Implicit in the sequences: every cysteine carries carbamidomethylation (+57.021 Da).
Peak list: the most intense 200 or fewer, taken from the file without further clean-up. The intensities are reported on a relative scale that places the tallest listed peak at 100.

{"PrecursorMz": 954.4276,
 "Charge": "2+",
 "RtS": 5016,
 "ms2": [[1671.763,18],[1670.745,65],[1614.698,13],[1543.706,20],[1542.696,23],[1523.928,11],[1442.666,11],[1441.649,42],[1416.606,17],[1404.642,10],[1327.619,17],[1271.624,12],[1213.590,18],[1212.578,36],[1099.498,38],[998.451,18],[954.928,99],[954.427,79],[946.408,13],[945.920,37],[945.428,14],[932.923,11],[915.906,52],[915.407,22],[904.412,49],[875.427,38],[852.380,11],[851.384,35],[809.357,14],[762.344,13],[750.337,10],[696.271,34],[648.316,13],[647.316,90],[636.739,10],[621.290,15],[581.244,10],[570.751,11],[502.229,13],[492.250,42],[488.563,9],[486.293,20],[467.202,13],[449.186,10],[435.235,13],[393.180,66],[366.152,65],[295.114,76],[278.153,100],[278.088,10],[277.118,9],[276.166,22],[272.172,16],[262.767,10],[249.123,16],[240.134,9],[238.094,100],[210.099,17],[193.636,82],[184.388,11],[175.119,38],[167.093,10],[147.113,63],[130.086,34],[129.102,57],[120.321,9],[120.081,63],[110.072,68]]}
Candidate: [Carbamyl]-GHGATNDLTFTEEVDMK (prob. 99%)
Theoretical neutral mass: 1906.8367 Da
Precursor mass error: +2.1 ppm
Bond coverage: 16 of 16
Measured neutral mass: 1906.841 Da
Fragment ions: y1 147.11; y2 278.15; y3 393.18; y4 492.25; y5 621.29; y6 750.34; y7 851.38; y8 998.45; y9 1099.50; y10 1212.58; y11 1327.62; y12 1441.65; y13 1542.70; y15 1670.75; y16²⁺ 904.41; b2 238.09; b3 295.11; b4 366.15; b5 467.20; b6 581.24; b7 696.27; b8 809.36; b13 1416.61; y1-H2O 129.10; y1-NH3 130.09; b5-H2O 449.19; b11-H2O²⁺ 570.75; a2 210.10; prec-H2O²⁺ 945.43; prec-NH3²⁺ 945.92; prec²⁺ 954.43; TF internal 249.12; Imm-H 110.07; Imm-F 120.08; y7+i 852.38; prec²⁺+i 954.93; y10+i 1213.59; y13+i 1543.71

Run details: Species: Homo sapiens. Protease for the digest: trypsin. Fragmented using HCD.